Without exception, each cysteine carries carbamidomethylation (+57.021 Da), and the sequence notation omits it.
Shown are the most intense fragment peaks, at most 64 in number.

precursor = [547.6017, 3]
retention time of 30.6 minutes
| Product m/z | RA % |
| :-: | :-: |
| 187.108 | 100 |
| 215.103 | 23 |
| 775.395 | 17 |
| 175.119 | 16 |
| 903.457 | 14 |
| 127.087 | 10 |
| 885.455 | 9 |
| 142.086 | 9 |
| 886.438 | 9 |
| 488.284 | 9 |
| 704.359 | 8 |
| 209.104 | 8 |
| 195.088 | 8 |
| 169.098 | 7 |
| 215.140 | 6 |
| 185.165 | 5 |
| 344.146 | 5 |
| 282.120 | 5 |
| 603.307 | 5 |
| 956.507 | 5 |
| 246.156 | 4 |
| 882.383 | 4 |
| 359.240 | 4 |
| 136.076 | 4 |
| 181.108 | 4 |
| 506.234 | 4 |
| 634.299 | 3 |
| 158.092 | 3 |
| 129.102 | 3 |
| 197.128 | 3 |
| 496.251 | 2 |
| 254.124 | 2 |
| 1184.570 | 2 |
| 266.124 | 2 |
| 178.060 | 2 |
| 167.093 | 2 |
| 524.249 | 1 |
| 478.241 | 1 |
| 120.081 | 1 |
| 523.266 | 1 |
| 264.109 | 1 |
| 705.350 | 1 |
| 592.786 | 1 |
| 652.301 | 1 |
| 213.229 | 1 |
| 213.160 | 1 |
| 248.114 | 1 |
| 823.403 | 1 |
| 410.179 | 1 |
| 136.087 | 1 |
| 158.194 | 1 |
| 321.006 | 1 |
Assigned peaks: 175.119 is y1 | 246.156 is y2 | 359.240 is y3 | 488.284 is y4 | 603.307 is y5 | 704.359 is y6 | 775.395 is y7 | 903.457 is y8 | 1184.570 is y11 | 592.786 is y11++ | 215.103 is b2 | 344.146 is b3 | 158.092 is y1-NH3 | 187.108 is a2 | 167.093 is int(GH-CO) | 195.088 is int(GH) | 264.109 is int(SGH-H2O) | 266.124 is int(HQ) | 282.120 is int(SGH) | 410.179 is int(SGHQ)
Likeliest peptide: DVELSGHQATDEIAR [very strong]
Mods: none
Calculated mass: 1639.7802 Da
Backbone bonds with an ion: 11 of 14
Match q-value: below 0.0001
Order taken from the database: D1-V2, S5-H7

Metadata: Sample source (organism): Microbacterium sp. Sample details: strain: HG3. Digestion was done with trypsin. MS used: Q Exactive HF.